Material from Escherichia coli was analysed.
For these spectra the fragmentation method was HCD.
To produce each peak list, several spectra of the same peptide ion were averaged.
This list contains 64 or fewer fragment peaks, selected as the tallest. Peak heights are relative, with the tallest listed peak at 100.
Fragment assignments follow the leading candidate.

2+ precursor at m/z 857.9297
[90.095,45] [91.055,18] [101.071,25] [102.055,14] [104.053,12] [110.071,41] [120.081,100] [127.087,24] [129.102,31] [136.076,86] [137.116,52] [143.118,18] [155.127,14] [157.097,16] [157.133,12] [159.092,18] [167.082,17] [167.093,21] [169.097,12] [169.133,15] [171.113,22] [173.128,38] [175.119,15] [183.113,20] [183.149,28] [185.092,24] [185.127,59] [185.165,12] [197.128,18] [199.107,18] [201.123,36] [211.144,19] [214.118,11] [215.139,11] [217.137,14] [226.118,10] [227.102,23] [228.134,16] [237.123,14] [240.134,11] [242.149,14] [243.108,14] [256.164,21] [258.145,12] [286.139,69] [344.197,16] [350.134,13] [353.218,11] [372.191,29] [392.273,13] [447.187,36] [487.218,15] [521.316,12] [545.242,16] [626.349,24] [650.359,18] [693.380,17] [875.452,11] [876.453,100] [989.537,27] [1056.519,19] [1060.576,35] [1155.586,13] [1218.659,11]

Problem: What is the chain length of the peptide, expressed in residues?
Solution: The peptide has 15 residues.

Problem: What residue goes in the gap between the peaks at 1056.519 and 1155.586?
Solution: The spacing comes out at 99.067. That corresponds to valine (V), residue mass 99.068.

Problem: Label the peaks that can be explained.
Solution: 185.127 is y1 +R(+10), 256.164 is y2 +A, 626.349 is y5 +LQE, 1056.519 is y9, 1155.586 is y10 +V, 185.092 is b2 +PS, 447.187 is b4 +FD, 167.082 is b2-H2O, 157.097 is a2, 350.134 is internal SFD, 101.071 is Imm-Q, 102.055 is Imm-E, 120.081 is Imm-F

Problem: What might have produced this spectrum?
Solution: PSFDIVSEVDLQEAR(+10) (very high)

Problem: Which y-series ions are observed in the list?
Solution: y1, y2, y5, y9 and y10.

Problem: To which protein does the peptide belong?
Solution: Nucleotide-binding protein YajQ (yajQ, P0A8E7), residues 2 to 16.